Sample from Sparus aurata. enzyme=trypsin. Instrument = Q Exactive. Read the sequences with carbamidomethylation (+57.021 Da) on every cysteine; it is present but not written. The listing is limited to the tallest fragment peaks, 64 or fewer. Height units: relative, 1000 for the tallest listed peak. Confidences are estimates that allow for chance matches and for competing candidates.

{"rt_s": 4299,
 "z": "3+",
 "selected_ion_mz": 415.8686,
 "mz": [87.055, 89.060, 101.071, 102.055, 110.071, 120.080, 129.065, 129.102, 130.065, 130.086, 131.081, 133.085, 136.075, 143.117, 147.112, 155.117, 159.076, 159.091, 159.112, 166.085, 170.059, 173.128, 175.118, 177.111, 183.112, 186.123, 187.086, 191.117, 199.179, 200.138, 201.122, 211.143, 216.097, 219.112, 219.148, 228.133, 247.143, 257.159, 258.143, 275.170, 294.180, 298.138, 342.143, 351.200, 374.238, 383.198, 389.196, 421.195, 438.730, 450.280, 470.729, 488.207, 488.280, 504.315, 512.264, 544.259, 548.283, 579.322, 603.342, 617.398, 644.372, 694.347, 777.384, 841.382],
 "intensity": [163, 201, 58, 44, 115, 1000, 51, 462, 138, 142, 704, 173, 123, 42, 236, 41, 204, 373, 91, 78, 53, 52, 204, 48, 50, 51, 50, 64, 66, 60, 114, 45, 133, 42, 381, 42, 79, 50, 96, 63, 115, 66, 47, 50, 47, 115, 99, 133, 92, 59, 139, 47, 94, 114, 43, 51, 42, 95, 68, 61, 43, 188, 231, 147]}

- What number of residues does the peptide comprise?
  Length: 10 residues.

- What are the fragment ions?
  175.118 is y1 | 450.280 is y3 | 579.322 is y4 | 694.347 is y5 | 841.382 is y6 | 421.195 is y6++ | 470.729 is y7++ | 544.259 is y8++ | 159.076 is b2 | 777.384 is y6-CH4SO | 389.196 is y6-CH4SO++ | 438.730 is y7-CH4SO++ | 512.264 is y8-CH4SO++ | 131.081 is a2 | 102.055 is immonium E | 120.080 is immonium F

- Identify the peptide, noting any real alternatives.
  SAFVM[+15.9949]DEFKR
Reliability: very strong, 99%

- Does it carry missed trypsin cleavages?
  1 left uncut: after K9.